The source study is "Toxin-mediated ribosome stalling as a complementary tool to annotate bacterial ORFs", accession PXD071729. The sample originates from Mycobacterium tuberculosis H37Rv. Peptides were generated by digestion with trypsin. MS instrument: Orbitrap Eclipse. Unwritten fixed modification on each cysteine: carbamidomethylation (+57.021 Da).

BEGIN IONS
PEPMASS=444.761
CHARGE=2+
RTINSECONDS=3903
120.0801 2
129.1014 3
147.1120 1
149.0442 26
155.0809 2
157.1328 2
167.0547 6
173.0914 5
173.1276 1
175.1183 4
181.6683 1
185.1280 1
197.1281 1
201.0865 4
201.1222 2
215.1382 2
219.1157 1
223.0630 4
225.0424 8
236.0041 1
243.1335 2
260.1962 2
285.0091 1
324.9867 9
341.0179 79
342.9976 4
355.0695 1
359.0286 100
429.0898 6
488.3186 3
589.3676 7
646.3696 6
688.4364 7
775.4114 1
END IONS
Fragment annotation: y1+ = 175.1183 | y4+ = 488.3186 | y5+ = 589.3676 | y6+ = 688.4364 | b2+ = 201.0865 | a2+ = 173.0914
First choice: AEVTSLLR, 0.90
Modifications: none | Molecular formula: C38H69N11O13 | Calculated monoisotopic mass: 887.5076 Da | Share of listed intensity explained: 10% | Bond coverage: 4 of 7 | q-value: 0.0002 | Source protein: Probable cell division protein WhiA (whiA, P9WF45) | Organism: Mycobacterium tuberculosis | Observed mass: 887.507 Da | Residues whose order the peaks leave open: A1-E2, S5-L7